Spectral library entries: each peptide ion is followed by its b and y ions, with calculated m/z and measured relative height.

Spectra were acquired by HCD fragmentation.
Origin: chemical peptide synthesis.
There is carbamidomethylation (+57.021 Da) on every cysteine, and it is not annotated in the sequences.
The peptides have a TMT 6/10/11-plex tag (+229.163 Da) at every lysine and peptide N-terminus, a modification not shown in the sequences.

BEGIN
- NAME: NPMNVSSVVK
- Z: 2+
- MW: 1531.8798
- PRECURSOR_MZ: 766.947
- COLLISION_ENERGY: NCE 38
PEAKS
[344.213,100] [b1]
[376.276,86] [y1]
[475.344,37] [y2]
[748.477,37] [y5]
[686.349,35] [b4]
[1189.681,26] [y9]
[785.418,25] [b5]
[661.445,17] [y4]
[572.306,14] [b3]
[574.413,12] [y3]
[441.266,11] [b2]
[847.545,11] [y6]
[959.482,11] [b7]
[961.588,11] [y7]
[872.450,10] [b6]
[1058.550,8] [b8]
[1157.619,8] [b9]
[1092.628,3] [y8]
END

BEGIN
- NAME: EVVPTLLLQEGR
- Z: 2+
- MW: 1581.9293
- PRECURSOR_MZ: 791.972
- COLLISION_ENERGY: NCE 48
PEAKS
[359.213,100] [b1]
[458.281,43] [b2]
[557.350,27] [b3]
[232.140,23] [y2]
[175.119,15] [y1]
[755.450,7] [b5]
[361.183,4] [y3]
[1026.594,3] [y9]
[489.242,2] [y4]
[602.326,2] [y5]
[715.410,2] [y6]
[868.534,2] [b6]
[654.402,1] [b4]
[828.494,1] [y7]
END

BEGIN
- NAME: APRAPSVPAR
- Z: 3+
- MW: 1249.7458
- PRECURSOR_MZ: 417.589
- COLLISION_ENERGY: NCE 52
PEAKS
[301.207,100] [b1]
[175.119,82] [y1]
[343.209,30] [y3]
[277.684,23] [b3(2+)]
[529.309,13] [y5]
[626.362,13] [y6]
[405.245,12] [b6(2+)]
[442.277,8] [y4]
[246.156,7] [y2]
[697.399,6] [y7]
[313.203,5] [b4(2+)]
[361.729,2] [b5(2+)]
[398.260,2] [b2]
[809.483,2] [b6]
[172.108,1] [y3(2+)]
[475.780,1] [y9(2+)]
[554.361,1] [b3]
END

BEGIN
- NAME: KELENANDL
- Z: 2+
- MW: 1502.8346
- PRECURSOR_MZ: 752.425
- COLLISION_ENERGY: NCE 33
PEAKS
[686.877,100] [b8(2+)]
[629.364,33] [b7(2+)]
[536.824,24] [b5(2+)]
[572.342,22] [b6(2+)]
[479.802,14] [b4(2+)]
[1072.640,5] [b5]
[958.597,4] [b4]
[1143.677,4] [b6]
[716.471,3] [b2]
[829.555,3] [b3]
[247.129,2] [y2]
[361.172,2] [y3]
[587.428,2] [b1]
[1257.720,1] [b7]
END

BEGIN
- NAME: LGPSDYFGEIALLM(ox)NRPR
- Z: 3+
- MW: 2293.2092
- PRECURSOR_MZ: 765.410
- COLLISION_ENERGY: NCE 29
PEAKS
[699.387,100] [b5]
[1195.583,83] [b9]
[798.422,67] [y13(2+)]
[343.254,50] [b1]
[862.451,50] [b6]
[976.488,50] [y17(2+)]
[272.172,33] [y2]
[400.276,33] [b2]
[550.324,33] [y9(2+)]
[947.978,17] [y16(2+)]
[1009.519,17] [b7]
[1012.030,17] [b16(2+)]
[1066.541,17] [b8]
[1379.704,17] [b11]
END

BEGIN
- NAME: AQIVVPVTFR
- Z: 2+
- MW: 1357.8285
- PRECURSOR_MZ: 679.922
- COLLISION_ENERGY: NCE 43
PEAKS
[641.418,100] [b4]
[429.266,95] [b2]
[542.350,90] [b3]
[175.119,67] [y1]
[301.207,59] [b1]
[740.487,59] [b5]
[619.356,36] [y5]
[817.493,18] [y7]
[718.425,14] [y6]
[1058.636,14] [y9]
[322.187,13] [y2]
[930.577,11] [y8]
[423.235,9] [y3]
[936.608,3] [b7]
[522.303,2] [y4]
[837.540,1] [b6]
[1037.656,1] [b8]
END

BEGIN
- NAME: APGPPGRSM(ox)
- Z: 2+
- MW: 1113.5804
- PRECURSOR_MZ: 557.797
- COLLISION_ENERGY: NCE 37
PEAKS
[301.207,100] [b1]
[814.388,58] [y8]
[455.282,45] [b3]
[431.758,22] [b7(2+)]
[706.409,11] [b6]
[166.053,8] [y1]
[253.085,8] [y2]
[552.334,8] [b4]
[717.335,8] [y7]
[475.274,6] [b8(2+)]
[660.313,6] [y6]
[330.660,5] [y6(2+)]
[407.697,4] [y8(2+)]
[563.261,4] [y5]
[398.260,2] [b2]
[949.542,1] [b8]
END

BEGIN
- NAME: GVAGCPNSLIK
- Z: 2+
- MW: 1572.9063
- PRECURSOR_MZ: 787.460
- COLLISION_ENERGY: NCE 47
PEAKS
[287.192,100] [b1]
[386.260,74] [b2]
[376.276,56] [y1]
[457.297,43] [b3]
[514.319,36] [b4]
[674.349,30] [b5]
[489.360,20] [y2]
[885.445,8] [b7]
[689.476,6] [y4]
[602.444,5] [y3]
[972.477,5] [b8]
[900.572,4] [y6]
[803.519,2] [y5]
[1085.561,1] [b9]
END

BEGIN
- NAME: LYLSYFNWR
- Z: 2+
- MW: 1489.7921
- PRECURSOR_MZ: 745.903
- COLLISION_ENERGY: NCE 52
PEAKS
[343.254,100] [b1]
[175.119,66] [y1]
[506.318,60] [b2]
[619.402,25] [b3]
[706.434,18] [b4]
[361.198,14] [y2]
[475.241,3] [y3]
[622.310,3] [y4]
[785.373,1] [y5]
[869.497,1] [b5]
END

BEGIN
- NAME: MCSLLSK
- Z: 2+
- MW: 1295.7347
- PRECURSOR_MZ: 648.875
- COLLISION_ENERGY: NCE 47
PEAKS
[608.273,100] [b3]
[361.211,69] [b1]
[521.241,68] [b2]
[463.308,66] [y2]
[376.276,53] [y1]
[721.357,51] [b4]
[576.392,28] [y3]
[834.442,15] [b5]
[689.476,8] [y4]
[776.508,8] [y5]
[936.539,5] [y6]
END

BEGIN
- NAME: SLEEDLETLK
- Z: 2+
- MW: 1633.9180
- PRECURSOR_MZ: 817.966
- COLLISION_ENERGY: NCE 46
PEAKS
[803.398,100] [b5]
[317.202,73] [b1]
[376.276,46] [y1]
[559.329,36] [b3]
[430.286,31] [b2]
[688.371,20] [b4]
[590.407,18] [y3]
[489.360,17] [y2]
[1045.525,17] [b7]
[916.482,15] [b6]
[719.450,7] [y4]
[832.534,7] [y5]
[947.561,2] [y6]
[1146.573,2] [b8]
[1076.604,1] [y7]
END

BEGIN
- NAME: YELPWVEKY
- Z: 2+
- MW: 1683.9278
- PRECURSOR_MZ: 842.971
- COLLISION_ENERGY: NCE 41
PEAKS
[522.276,100] [b2]
[635.360,35] [b3]
[393.234,27] [b1]
[1050.582,25] [y6]
[539.339,21] [y2]
[668.382,19] [y3]
[767.450,14] [y4]
[918.492,10] [b5]
[732.413,8] [b4]
[953.529,7] [y5]
[1017.561,4] [b6]
[1163.666,4] [y7]
[1146.603,3] [b7]
[752.434,2] [b8(2+)]
[1292.709,1] [y8]
END